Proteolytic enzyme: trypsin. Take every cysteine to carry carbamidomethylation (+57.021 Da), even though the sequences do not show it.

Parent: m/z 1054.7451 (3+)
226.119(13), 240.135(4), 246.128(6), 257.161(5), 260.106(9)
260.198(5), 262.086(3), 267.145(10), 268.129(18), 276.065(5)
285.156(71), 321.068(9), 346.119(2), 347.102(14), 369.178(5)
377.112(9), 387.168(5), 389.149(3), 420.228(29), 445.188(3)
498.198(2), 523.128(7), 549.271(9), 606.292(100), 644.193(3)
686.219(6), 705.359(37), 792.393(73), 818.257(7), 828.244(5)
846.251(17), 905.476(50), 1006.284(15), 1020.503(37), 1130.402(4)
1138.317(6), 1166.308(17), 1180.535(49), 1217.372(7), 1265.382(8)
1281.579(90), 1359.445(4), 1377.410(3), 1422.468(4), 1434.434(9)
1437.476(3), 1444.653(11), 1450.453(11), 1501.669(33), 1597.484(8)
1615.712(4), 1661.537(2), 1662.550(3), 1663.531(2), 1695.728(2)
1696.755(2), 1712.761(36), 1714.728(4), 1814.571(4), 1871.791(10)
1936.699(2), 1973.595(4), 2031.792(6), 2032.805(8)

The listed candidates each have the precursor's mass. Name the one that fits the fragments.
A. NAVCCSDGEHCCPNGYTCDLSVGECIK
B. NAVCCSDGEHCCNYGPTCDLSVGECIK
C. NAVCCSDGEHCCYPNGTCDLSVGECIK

A (NAVCCSDGEHCCPNGYTCDLSVGECIK).

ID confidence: confident
Marked peaks:
ion	m/z
y2	260.198
y3	420.228
y4	549.271
y5	606.292
y6	705.359
y7	792.393
y8	905.476
y9	1020.503
y10	1180.535
y11	1281.579
y12	1444.653
y13	1501.669
y14	1615.712
y15	1712.761
b3	285.156
b4	445.188
b10	1130.402
b12	1450.453
y15-17	1695.728
b3-18	267.145
b3-17	268.129
a3	257.161
a12	1422.468
internal VC	260.106
internal TC	262.086
internal CD	276.065
internal CC	321.068
internal GEC	347.102
internal TCD	377.112
internal CDL	389.149
internal CCSD	523.128